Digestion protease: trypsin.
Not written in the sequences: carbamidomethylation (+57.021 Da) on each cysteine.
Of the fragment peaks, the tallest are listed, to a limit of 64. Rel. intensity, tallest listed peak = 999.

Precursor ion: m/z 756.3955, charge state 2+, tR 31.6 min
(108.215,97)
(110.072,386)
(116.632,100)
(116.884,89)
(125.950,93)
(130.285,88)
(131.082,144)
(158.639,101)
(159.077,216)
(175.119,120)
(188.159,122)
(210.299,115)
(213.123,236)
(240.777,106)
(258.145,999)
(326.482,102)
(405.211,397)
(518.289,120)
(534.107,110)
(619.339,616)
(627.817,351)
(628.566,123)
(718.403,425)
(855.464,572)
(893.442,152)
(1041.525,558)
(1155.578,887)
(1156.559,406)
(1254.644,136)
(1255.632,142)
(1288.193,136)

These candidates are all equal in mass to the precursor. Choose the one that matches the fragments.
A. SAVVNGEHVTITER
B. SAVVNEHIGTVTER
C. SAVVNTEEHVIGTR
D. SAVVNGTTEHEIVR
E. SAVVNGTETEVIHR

Pick A, SAVVNGEHVTITER.

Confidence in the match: 0.99
Fragment assignments: 110.072 is Imm-H, 131.082 is a2+, 159.077 is b2+, 175.119 is y1+, 258.145 is b3+, 405.211 is y3+, 518.289 is y4+, 619.339 is y5+, 627.817 is y11++, 718.403 is y6+, 855.464 is y7+, 893.442 is b9+, 1041.525 is y9+, 1155.578 is y10+, 1254.644 is y11+